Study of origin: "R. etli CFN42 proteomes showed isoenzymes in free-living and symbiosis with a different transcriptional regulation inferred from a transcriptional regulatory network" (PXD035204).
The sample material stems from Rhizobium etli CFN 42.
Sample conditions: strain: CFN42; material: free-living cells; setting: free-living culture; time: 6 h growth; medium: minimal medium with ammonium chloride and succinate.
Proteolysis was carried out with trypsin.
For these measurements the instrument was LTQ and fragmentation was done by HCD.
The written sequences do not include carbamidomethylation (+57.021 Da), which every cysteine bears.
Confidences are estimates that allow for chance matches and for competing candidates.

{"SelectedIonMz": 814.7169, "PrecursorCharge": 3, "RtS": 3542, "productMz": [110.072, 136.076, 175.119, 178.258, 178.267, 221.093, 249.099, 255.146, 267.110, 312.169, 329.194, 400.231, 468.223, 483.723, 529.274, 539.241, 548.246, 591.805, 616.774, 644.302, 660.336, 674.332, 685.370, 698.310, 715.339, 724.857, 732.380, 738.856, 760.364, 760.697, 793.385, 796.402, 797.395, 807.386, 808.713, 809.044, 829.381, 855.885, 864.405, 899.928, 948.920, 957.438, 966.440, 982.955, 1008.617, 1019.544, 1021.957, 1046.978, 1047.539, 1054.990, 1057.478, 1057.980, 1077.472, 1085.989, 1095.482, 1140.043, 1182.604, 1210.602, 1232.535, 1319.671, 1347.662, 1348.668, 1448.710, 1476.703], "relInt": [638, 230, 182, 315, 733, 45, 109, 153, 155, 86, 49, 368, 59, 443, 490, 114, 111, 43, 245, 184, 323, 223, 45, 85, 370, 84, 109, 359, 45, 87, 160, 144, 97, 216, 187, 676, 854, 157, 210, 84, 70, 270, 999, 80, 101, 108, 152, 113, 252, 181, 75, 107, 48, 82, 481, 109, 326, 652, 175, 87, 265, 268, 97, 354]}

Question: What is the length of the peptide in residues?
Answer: Its length is 21 residues.

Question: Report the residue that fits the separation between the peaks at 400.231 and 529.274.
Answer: Measured gap 129.043 versus residue mass 129.043: a match to glutamate (E).

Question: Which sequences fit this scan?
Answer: YGIQNRPFAYHEHNADEAGPR
Confidence: confident

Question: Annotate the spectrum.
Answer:
175.119	y1
329.194	y3
400.231	y4
529.274	y5
644.302	y6
715.339	y7
829.381	y8
966.440	y9
483.723	y9++
1095.482	y10
548.246	y10++
1232.535	y11
616.774	y11++
698.310	y12++
855.885	y15++
1054.990	y18++
1140.043	y20++
760.364	y20+++
221.093	b2
732.380	b6
1047.539	b9
1210.602	b10
1347.662	b11
674.332	b11++
1476.703	b12
738.856	b12++
807.386	b13++
864.405	b14++
899.928	b15++
957.438	b16++
1021.957	b17++
1057.478	b18++
1085.989	b19++
255.146	y2-NH3
312.169	y3-NH3
1077.472	y10-H2O
539.241	y10-H2O++
948.920	b16-NH3++
1019.544	a9
1182.604	a10
1319.671	a11
1448.710	a12
808.713	precursor-H2O+++
809.044	precursor-NH3+++
249.099	HE-H2O internal
267.110	HE internal
110.072	imm(H)
136.076	imm(Y)
760.697	y20+++ isotope
1057.980	b18++ isotope
1348.668	b11 isotope